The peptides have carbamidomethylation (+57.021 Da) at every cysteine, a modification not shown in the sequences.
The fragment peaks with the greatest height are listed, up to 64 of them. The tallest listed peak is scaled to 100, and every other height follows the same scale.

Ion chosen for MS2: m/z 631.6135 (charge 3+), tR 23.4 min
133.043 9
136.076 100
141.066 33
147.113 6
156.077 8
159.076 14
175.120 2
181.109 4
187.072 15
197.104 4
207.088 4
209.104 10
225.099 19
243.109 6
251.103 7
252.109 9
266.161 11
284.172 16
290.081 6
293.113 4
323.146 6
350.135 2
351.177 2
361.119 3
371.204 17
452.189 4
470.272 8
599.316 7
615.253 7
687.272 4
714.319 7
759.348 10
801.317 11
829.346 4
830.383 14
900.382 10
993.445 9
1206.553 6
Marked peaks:
mz,ion
133.04,immonium C(cam)
136.08,immonium Y
147.11,y1
159.08,a2
181.11,internal AH-28
187.07,b2
197.10,internal SH-28
207.09,internal SH-18
209.10,internal AH
225.10,internal SH
252.11,internal HN
266.16,y2-18
284.17,y2
290.08,internal CE
293.11,internal YE
323.15,internal AHN
350.14,b3
351.18,internal HNV
361.12,internal ACE
371.20,y3
452.19,internal EAHN
470.27,y4
599.32,y5
687.27,b6
759.35,y6
801.32,b7
830.38,y7
900.38,b8
993.45,y8
1206.55,y10
Proposed sequence: ADYEAHNVYACEVSHK (near certain)
Elemental formula: C81H117N23O28S
Calculated monoisotopic mass: 1891.8159 Da
Precursor mass error: +1.5 ppm
Explained intensity: 82%
Backbone bonds with an ion: 12 of 15
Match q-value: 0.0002
Neutral mass: 1891.819 Da
Stretches of unproven order: A1-D2, E4-H6

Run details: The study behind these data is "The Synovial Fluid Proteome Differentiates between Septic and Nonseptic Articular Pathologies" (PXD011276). The sample material stems from Equus caballus. Sample conditions: material: synovial fluid; health: osteochondrosis; extract: ProteoMiner low-abundance protein enrichment, on-bead tryptic digest. Digestion of the proteins employed trypsin. The data come from Q Exactive.